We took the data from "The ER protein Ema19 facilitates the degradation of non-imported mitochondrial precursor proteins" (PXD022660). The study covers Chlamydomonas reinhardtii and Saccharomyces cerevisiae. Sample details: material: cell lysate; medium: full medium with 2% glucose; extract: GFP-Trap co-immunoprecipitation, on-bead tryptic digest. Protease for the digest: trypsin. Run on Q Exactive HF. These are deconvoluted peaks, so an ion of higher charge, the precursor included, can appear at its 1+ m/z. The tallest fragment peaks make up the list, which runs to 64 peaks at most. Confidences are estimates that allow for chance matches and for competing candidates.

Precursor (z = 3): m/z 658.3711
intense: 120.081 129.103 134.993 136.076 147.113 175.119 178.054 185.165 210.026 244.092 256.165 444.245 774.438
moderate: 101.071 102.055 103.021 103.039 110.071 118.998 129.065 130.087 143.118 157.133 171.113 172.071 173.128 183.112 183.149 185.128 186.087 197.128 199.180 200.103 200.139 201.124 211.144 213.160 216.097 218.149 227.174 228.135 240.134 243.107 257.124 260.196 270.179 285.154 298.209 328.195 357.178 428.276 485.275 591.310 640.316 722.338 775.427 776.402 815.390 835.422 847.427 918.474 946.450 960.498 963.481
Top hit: AGNIISSDKTIVPTSIQTK
P(correct): 60%
Close rivals: anything else, probability 40%
Neutral mass: 1972.091 Da
Peak identities: 147.113 (y1), 774.438 (y7), 129.065 (b2), 243.107 (b3), 129.103 (y1-H2O), 130.087 (y1-NH3), 485.275 (y9-NH3²⁺), 101.071 (a2)